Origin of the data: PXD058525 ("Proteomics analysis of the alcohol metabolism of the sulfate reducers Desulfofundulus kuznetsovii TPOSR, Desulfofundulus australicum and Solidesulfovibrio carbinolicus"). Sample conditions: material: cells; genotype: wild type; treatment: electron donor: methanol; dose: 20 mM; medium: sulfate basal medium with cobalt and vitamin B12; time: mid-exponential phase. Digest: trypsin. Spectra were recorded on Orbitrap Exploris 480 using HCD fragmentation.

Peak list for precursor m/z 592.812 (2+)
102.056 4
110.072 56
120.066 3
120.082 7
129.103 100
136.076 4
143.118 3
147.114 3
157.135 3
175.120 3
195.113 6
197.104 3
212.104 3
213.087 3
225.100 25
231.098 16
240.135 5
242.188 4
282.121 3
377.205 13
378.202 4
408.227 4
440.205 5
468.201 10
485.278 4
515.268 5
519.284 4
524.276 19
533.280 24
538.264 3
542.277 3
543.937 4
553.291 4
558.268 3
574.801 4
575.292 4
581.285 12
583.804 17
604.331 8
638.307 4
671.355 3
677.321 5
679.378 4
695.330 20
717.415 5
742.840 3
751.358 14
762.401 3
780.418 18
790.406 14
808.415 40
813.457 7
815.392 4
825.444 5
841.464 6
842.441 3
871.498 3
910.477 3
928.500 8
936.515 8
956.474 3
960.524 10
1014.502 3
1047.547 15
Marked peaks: y1 +T at 120.066, y3 +KE at 377.205, y6 +GGL at 604.331, y7 +I at 717.415, y9 +GW at 960.524, y10 +S at 1047.547, y10 2+ at 524.276, b2 +HS at 225.100, b3 +G at 282.121, b4 +W at 468.201, b5 +I at 581.285, b6 +G at 638.307, b7 +G at 695.330, b8 +L at 808.415, b9 +K at 936.515, b10 2+ +E at 533.280, y1-H2O at 102.056, y2-H2O at 231.098, b7-H2O at 677.321, b8-H2O at 790.406, a2 at 197.104, a4 at 440.205, a5 at 553.291, a8 at 780.418, precursor-H2O 2+ at 583.804, LK internal at 242.188, imm(H) at 110.072
Suggested sequence: HSGWIGGLKET (99%)
Mods: none
Chemical formula: C53H81N15O16
Matched intensity: 59%
Bonds covered: 10 of 10
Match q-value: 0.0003
Source protein: Large ribosomal subunit protein uL13 (rplM, A0A4P6HM15)
Residues: 77-87
Precursor neutral mass: 1183.609 Da
Peptide ends: one end was not made by the enzyme
Order taken from the database: none